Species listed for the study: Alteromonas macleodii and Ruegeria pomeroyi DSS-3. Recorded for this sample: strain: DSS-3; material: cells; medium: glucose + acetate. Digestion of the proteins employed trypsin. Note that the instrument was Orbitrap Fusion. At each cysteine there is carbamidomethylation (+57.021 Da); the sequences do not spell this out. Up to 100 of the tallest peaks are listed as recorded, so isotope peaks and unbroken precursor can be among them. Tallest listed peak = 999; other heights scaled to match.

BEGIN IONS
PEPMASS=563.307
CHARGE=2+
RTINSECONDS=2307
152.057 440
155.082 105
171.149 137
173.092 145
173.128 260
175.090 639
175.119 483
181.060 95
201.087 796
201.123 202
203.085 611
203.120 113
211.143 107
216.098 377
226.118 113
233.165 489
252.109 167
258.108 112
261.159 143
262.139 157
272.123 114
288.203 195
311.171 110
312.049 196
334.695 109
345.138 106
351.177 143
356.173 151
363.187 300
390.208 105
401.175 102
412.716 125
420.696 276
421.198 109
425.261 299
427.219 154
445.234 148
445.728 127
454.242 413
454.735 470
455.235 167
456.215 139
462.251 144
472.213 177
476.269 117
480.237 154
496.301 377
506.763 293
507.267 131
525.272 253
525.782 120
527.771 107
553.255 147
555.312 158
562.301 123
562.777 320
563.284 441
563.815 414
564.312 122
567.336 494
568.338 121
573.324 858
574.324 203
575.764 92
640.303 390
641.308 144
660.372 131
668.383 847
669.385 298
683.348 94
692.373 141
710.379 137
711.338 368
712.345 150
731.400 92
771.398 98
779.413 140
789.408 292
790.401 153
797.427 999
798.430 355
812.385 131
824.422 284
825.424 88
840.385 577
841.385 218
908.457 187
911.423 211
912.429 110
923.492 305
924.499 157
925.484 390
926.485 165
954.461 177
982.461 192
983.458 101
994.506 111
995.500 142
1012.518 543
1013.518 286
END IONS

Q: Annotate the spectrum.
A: 175.119 -> y1; 288.203 -> y2; 425.261 -> y3; 496.301 -> y4; 567.336 -> y5; 668.383 -> y6; 334.695 -> y6^2; 797.427 -> y7; 925.484 -> y8; 1012.518 -> y9; 506.763 -> y9^2; 201.123 -> b2; 779.413 -> y7-18; 390.208 -> y7-18^2; 908.457 -> y8-17; 454.242 -> y8-18^2; 454.735 -> y8-17^2; 994.506 -> y9-18; 311.171 -> b3-18; 173.128 -> a2; 345.138 -> internal SQE; 455.235 -> y8-17^2 iso1; 507.267 -> y9^2 iso1; 568.338 -> y5 iso1; 669.385 -> y6 iso1; 798.430 -> y7 iso1; 926.485 -> y8 iso1; 1013.518 -> y9 iso1

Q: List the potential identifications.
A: ISQETAAHLR (strong, 90%)
Probably mixed in: AMVNHPLTDK [z=2] - 203.085 -> b2; 262.139 -> y2; 363.187 -> y3; 476.269 -> y4; 553.255 -> b5; 573.324 -> y5; 710.379 -> y6; 824.422 -> y7; 923.492 -> y8